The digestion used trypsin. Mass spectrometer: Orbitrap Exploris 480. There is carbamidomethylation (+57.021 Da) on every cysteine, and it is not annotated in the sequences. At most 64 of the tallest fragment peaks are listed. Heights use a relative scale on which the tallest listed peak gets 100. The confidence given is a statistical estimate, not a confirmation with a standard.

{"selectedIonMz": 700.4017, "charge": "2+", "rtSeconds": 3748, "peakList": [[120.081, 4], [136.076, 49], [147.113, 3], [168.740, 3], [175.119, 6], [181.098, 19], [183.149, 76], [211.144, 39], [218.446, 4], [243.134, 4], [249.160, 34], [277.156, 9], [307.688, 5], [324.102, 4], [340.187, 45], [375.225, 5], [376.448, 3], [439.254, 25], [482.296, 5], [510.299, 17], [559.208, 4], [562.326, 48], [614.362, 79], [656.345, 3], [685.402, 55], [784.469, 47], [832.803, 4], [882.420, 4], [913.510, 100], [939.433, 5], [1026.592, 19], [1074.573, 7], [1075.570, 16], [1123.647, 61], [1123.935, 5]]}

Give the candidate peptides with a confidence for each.
YIPIEVAPIAASR, firm, 99%

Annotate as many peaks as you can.
- y(9)+, 913.51
- y(6)+, 614.36
- IP-CO internal, 183.15
- y(11)+, 1123.65
- y(7)+, 685.40
- imm. Y, 136.08
- y(11)++, 562.33
- y(8)+, 784.47
- PIE internal, 340.19
- IP internal, 211.14
- a(2)+, 249.16
- PIEV internal, 439.25
- y(10)+, 1026.59
- b(2)+, 277.16
- y(1)+, 175.12
- y(6)++, 307.69
- IE internal, 243.13

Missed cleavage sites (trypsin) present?
No.

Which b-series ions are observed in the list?
b2.

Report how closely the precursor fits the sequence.
The calculated m/z equals 700.4008; accordingly, the error equals +1.2 ppm.